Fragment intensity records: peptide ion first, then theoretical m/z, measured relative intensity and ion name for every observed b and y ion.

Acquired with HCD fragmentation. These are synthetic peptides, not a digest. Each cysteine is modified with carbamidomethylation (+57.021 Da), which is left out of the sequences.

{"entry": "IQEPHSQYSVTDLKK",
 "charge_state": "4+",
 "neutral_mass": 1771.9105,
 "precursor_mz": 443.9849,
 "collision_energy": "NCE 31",
 "peakList": {"147.1128": [18, "y(1)"],"194.6496": [13, "y(3)(2+)"],"242.1499": [30, "b(2)"],"252.1630": [2, "y(4)(2+)"],"275.2078": [27, "y(2)"],"302.6869": [19, "y(5)(2+)"],"303.1557": [1, "b(5)(2+)"],"352.2211": [4, "y(6)(2+)"],"371.1925": [8, "b(3)"],"388.2918": [35, "y(3)"],"395.7371": [5, "y(7)(2+)"],"410.7010": [12, "b(7)(2+)"],"435.8981": [1, "y(11)(3+)"],"468.2453": [3, "b(4)"],"468.2490": [3, "y(12)(3+)"],"477.2687": [3, "y(8)(2+)"],"492.2327": [8, "b(8)(2+)"],"503.3188": [36, "y(4)"],"535.7487": [5, "b(9)(2+)"],"541.2980": [1, "y(9)(2+)"],"542.9423": [3, "b(14)(3+)"],"553.9494": [1, "y(14)(3+)"],"584.8140": [6, "y(10)(2+)"],"604.3665": [100, "y(5)"],"653.3435": [8, "y(11)(2+)"],"701.8699": [13, "y(12)(2+)"],"703.4349": [28, "y(6)"],"790.4669": [27, "y(7)"],"820.3948": [4, "b(7)"],"953.5302": [9, "y(8)"],"983.4581": [2, "b(8)"],"1070.4901": [3, "b(9)"],"1168.6208": [3, "y(10)"]}}

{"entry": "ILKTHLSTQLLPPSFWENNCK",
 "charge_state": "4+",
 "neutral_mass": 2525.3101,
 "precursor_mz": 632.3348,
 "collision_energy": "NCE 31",
 "peakList": {"147.1128": [15, "y(1)"],"227.1754": [25, "b(2)"],"307.1435": [15, "y(2)"],"421.1864": [16, "y(3)"],"425.6793": [16, "y(6)(2+)"],"499.2134": [2, "y(7)(2+)"],"511.8033": [58, "b(9)(2+)"],"535.2293": [44, "y(4)"],"568.3453": [100, "b(10)(2+)"],"591.2559": [11, "y(9)(2+)"],"593.3770": [7, "b(5)"],"624.8873": [44, "b(11)(2+)"],"639.7822": [95, "y(10)(2+)"],"664.2719": [75, "y(5)"],"673.4138": [3, "b(12)(2+)"],"706.4610": [3, "b(6)"],"765.4561": [3, "b(14)(2+)"],"767.3879": [3, "y(19)(3+)"],"838.9904": [10, "b(15)(2+)"],"850.3512": [66, "y(6)"],"997.4196": [17, "y(7)"],"1022.5993": [37, "b(9)"],"1084.4517": [14, "y(8)"],"1135.6833": [21, "b(10)"],"1181.5044": [22, "y(9)"],"1248.7675": [52, "b(11)"],"1278.5571": [11, "y(10)"]}}

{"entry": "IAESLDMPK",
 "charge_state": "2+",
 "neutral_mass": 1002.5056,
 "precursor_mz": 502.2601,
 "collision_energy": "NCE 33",
 "peakList": {"147.1128": [30, "y(1)"],"185.1284": [100, "b(2)"],"244.1656": [65, "y(2)"],"314.1711": [9, "b(3)"],"375.2061": [23, "y(3)"],"445.7180": [13, "y(8)(2+)"],"490.2330": [14, "y(4)"],"603.3171": [9, "y(5)"],"690.3491": [38, "y(6)"],"819.3917": [94, "y(7)"],"890.4288": [96, "y(8)"]}}

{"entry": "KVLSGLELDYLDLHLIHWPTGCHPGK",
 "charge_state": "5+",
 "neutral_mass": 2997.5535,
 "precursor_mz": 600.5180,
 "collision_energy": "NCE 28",
 "peakList": {"147.1128": [2, "y(1)"],"228.1707": [2, "b(2)"],"299.6998": [2, "b(6)(2+)"],"301.1870": [25, "y(3)"],"341.2547": [7, "b(3)"],"364.2211": [6, "b(7)(2+)"],"427.2029": [28, "y(8)(2+)"],"428.2867": [2, "b(4)"],"485.3082": [72, "b(5)"],"513.9261": [4, "y(13)(3+)"],"520.2426": [12, "y(9)(2+)"],"551.6208": [9, "y(14)(3+)"],"588.7720": [5, "y(10)(2+)"],"589.9631": [18, "y(15)(3+)"],"598.3923": [68, "b(6)"],"627.6578": [36, "y(16)(3+)"],"645.3140": [5, "y(11)(2+)"],"655.2980": [3, "y(6)"],"682.0123": [50, "y(17)(3+)"],"701.8561": [9, "y(12)(2+)"],"720.3546": [100, "y(18)(3+)"],"727.4349": [81, "b(7)"],"730.4058": [2, "b(13)(2+)"],"756.3458": [5, "y(7)"],"758.0493": [53, "y(19)(3+)"],"770.3855": [12, "y(13)(2+)"],"801.0634": [19, "y(20)(3+)"],"826.9276": [10, "y(14)(2+)"],"840.5189": [5, "b(8)"],"853.3985": [52, "y(8)"],"884.4410": [19, "y(15)(2+)"],"940.9830": [16, "y(16)(2+)"],"955.5459": [6, "b(9)"],"1022.5147": [7, "y(17)(2+)"],"1039.4778": [4, "y(9)"],"1080.0282": [4, "y(18)(2+)"]}}

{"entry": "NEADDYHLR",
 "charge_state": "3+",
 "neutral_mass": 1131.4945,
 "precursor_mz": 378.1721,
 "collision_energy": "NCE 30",
 "peakList": {"175.1190": [48, "y(1)"],"213.1346": [65, "y(3)(2+)"],"244.0928": [9, "b(2)"],"288.2030": [93, "y(2)"],"294.6663": [93, "y(4)(2+)"],"315.1299": [1, "b(3)"],"352.1797": [49, "y(5)(2+)"],"409.6932": [88, "y(6)(2+)"],"425.2619": [100, "y(3)"],"445.2118": [28, "y(7)(2+)"],"588.3253": [51, "y(4)"],"703.3522": [33, "y(5)"],"818.3792": [25, "y(6)"],"889.4163": [1, "y(7)"]}}

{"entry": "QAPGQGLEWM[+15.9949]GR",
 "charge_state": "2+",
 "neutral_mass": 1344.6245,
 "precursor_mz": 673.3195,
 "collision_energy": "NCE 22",
 "peakList": {"175.1190": [1, "y(1)"],"200.1030": [7, "b(2)"],"232.1404": [2, "y(2)"],"297.1557": [1, "b(3)"],"354.1772": [1, "b(4)"],"379.1758": [2, "y(3)"],"482.2358": [1, "b(5)"],"496.7346": [1, "y(8)(2+)"],"525.2453": [1, "y(9)(2+)"],"565.2551": [10, "y(4)"],"573.7717": [100, "y(10)(2+)"],"609.2902": [3, "y(11)(2+)"],"652.3413": [1, "b(7)"],"694.2977": [5, "y(5)"],"781.3839": [1, "b(8)"],"807.3818": [1, "y(6)"],"864.4033": [8, "y(7)"],"967.4632": [1, "b(9)"],"992.4619": [1, "y(8)"],"1049.4833": [1, "y(9)"],"1114.4987": [1, "b(10)"],"1146.5360": [11, "y(10)"],"1217.5731": [1, "y(11)"]}}

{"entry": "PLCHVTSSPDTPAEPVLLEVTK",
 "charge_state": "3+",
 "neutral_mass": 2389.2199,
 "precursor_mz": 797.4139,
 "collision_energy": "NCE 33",
 "peakList": {"147.1128": [15, "y(1)"],"211.1441": [18, "b(2)"],"248.1605": [12, "y(2)"],"347.2289": [8, "y(3)"],"371.1747": [11, "b(3)"],"441.7105": [6, "b(8)(2+)"],"449.7840": [18, "y(8)(2+)"],"476.2715": [16, "y(4)"],"508.2337": [18, "b(4)"],"547.7504": [18, "b(10)(2+)"],"589.3555": [16, "y(5)"],"598.2742": [10, "b(11)(2+)"],"607.3021": [31, "b(5)"],"682.3192": [5, "b(13)(2+)"],"702.4396": [22, "y(6)"],"708.3497": [22, "b(6)"],"795.3818": [15, "b(7)"],"801.5081": [9, "y(7)"],"882.4138": [37, "b(8)"],"898.5608": [100, "y(8)"],"1027.6034": [24, "y(9)"],"1094.4935": [19, "b(10)"],"1098.6405": [17, "y(10)"]}}

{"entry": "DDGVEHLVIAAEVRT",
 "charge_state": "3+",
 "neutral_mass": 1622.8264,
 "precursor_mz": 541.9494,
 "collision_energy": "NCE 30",
 "peakList": {"120.0655": [12, "y(1)"],"231.0612": [26, "b(2)"],"252.6425": [1, "y(4)(2+)"],"276.1666": [6, "y(2)"],"288.0826": [12, "b(3)"],"288.1610": [5, "y(5)(2+)"],"323.6796": [3, "y(6)(2+)"],"327.1299": [1, "b(6)(2+)"],"375.2350": [43, "y(3)"],"380.2216": [1, "y(7)(2+)"],"383.6719": [4, "b(7)(2+)"],"387.1510": [3, "b(4)"],"433.2061": [5, "b(8)(2+)"],"489.7482": [2, "b(9)(2+)"],"504.2776": [47, "y(4)"],"525.2667": [2, "b(10)(2+)"],"554.8273": [9, "y(10)(2+)"],"575.3148": [80, "y(5)"],"619.3486": [7, "y(11)(2+)"],"646.3519": [100, "y(6)"],"653.2526": [12, "b(6)"],"668.8828": [3, "y(12)(2+)"],"697.3936": [35, "y(13)(2+)"],"754.9070": [4, "y(14)(2+)"],"759.4359": [46, "y(7)"],"766.3366": [38, "b(7)"],"858.5043": [15, "y(8)"],"865.4050": [52, "b(8)"],"971.5884": [7, "y(9)"],"978.4891": [14, "b(9)"],"1049.5262": [4, "b(10)"],"1108.6473": [1, "y(10)"],"1120.5634": [1, "b(11)"],"1237.6899": [1, "y(11)"]}}

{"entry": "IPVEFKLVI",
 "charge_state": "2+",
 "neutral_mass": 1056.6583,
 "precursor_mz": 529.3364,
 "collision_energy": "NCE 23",
 "peakList": {"132.1019": [9, "y(1)"],"211.1441": [11, "b(2)"],"424.2680": [4, "y(7)(2+)"],"463.7891": [14, "b(8)(2+)"],"472.7944": [100, "y(8)(2+)"],"619.4178": [6, "y(5)"],"714.4185": [3, "b(6)"],"748.4603": [9, "y(6)"],"847.5287": [13, "y(7)"],"944.5815": [16, "y(8)"]}}

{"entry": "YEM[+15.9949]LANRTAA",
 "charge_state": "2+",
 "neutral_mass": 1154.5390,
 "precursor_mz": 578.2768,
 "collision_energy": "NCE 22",
 "peakList": {"161.0921": [13, "y(2)"],"262.1397": [7, "y(3)"],"293.1132": [43, "b(2)"],"418.2408": [15, "y(4)"],"432.2238": [44, "y(8)(2+)"],"440.1486": [41, "b(3)"],"447.7105": [5, "b(7)(2+)"],"496.7451": [13, "y(9)(2+)"],"498.2344": [41, "b(8)(2+)"],"532.2838": [43, "y(5)"],"533.7529": [100, "b(9)(2+)"],"553.2327": [18, "b(4)"],"603.3209": [50, "y(6)"],"624.2698": [18, "b(5)"],"716.4050": [46, "y(7)"],"863.4404": [66, "y(8)"],"894.4138": [9, "b(7)"],"992.4830": [7, "y(9)"],"995.4615": [16, "b(8)"]}}